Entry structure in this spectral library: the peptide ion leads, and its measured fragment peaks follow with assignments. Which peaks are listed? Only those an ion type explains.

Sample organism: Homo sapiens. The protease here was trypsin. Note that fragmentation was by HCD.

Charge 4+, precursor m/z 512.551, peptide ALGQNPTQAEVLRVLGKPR
101.0710|0.06 = immonium Q
157.1334|0.99 = a(2)
185.1283|0.46 = b(2)
186.0872|0.39 = GQ internal
242.1495|0.04 = b(3)
300.1302|0.15 = GQN internal
370.2082|0.05 = b(4)
413.2609|0.06 = y(11) 3+
457.2881|0.05 = y(4)
467.2243|0.03 = b(5)-NH3
469.8163|0.09 = y(8) 2+
484.2512|0.14 = b(5)
494.7899|0.05 = y(18) 4+
495.0416|0.04 = y(18) 4+ M+1
508.2962|0.04 = p-NH3 4+
519.3503|0.18 = y(9) 2+
521.9819|0.58 = y(14) 3+
559.9965|0.36 = y(15) 3+
583.8715|0.33 = y(10) 2+
602.6840|0.03 = y(16) 3+
619.3902|0.84 = y(11) 2+
621.6902|0.20 = y(17) 3+
659.3846|0.04 = y(18) 3+
664.3417|0.04 = b(7)-H2O
674.4150|0.07 = y(12)-H2O 2+
674.9086|0.11 = y(12)-NH3 2+
683.4196|1.00 = y(12) 2+
733.9435|0.17 = y(13) 2+
773.4658|0.09 = y(14)-H2O 2+
782.4703|0.83 = y(14) 2+
830.4860|0.04 = y(15)-H2O 2+
830.9844|0.06 = y(15)-NH3 2+
839.4921|0.52 = y(15) 2+
Estimated probability: 0.99

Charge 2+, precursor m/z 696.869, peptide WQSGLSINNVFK
101.0714|0.03 = immonium Q
120.0811|0.29 = immonium F
130.0864|0.09 = y(1)-NH3
147.1130|0.09 = y(1)
159.0919|1.00 = immonium W
216.0978|0.11 = QS internal
228.1346|0.08 = IN internal
287.1501|0.12 = a(2)
294.1811|0.15 = y(2)
298.1189|0.43 = b(2)-NH3
315.1454|0.43 = b(2)
402.1781|0.08 = b(3)
621.3348|0.11 = y(5)
688.3556|0.10 = p-NH3 2+
734.4163|0.09 = y(6)
821.4514|0.31 = y(7)
934.5327|0.04 = y(8)
991.5576|0.24 = y(9)
1078.5909|0.95 = y(10)
1189.6239|0.25 = y(11)-NH3
Estimated probability: 0.99